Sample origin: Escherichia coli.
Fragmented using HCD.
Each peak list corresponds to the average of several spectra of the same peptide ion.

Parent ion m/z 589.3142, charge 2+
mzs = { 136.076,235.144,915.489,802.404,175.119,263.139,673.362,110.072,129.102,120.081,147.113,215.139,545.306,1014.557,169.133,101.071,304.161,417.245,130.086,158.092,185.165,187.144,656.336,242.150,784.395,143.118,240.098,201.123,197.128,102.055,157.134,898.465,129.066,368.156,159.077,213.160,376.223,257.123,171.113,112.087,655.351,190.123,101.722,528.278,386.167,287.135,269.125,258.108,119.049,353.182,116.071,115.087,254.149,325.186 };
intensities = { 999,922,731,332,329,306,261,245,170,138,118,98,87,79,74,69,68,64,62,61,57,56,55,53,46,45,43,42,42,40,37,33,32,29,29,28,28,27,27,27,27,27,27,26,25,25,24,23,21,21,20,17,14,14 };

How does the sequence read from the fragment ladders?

The precursor sits at m/z 589.3142 with charge 2+, so the neutral mass is 1176.614 Da.

y series (read from the C-terminus; start 19.018, water plus a proton):
y1 175.119: +156.101 = R
y2 304.161: +129.042 = E
y3 417.245: +113.084 = L/I
y4 545.306: +128.061 = Q
y5 673.362: +128.056 = Q
y6 802.404: +129.042 = E
y7 915.489: +113.085 = L/I
y8 1014.557: +99.068 = V
Interval from the last y ion to the full peptide (MH+): 163.06 = Y

b series | from N-terminus | start H+ (1.007):
b2 263.139: +262.132 = maybe V + Y; order not shown
b3 376.223: +113.084 = L/I

The matched sequence, YVLEQQIER, has a theoretical mass of 1176.614 Da. Caveat: nothing in these steps tells L from I.

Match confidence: 99%
Peak assignments:
101.071,imm. Q
102.055,imm. E
112.087,imm. R-NH3
136.076,imm. Y
158.092,y1-NH3
175.119,y1
185.165,internal VL-CO
213.160,internal VL
235.144,a2
240.098,internal EQ-H2O
242.150,internal QI
257.123,internal QQ
258.108,internal EQ
263.139,b2
287.135,y2-NH3
304.161,y2
368.156,internal EQQ-H2O
376.223,b3
386.167,internal EQQ
417.245,y3
528.278,y4-NH3
545.306,y4
655.351,y5-H2O
656.336,y5-NH3
673.362,y5
784.395,y6-H2O
802.404,y6
898.465,y7-NH3
915.489,y7
1014.557,y8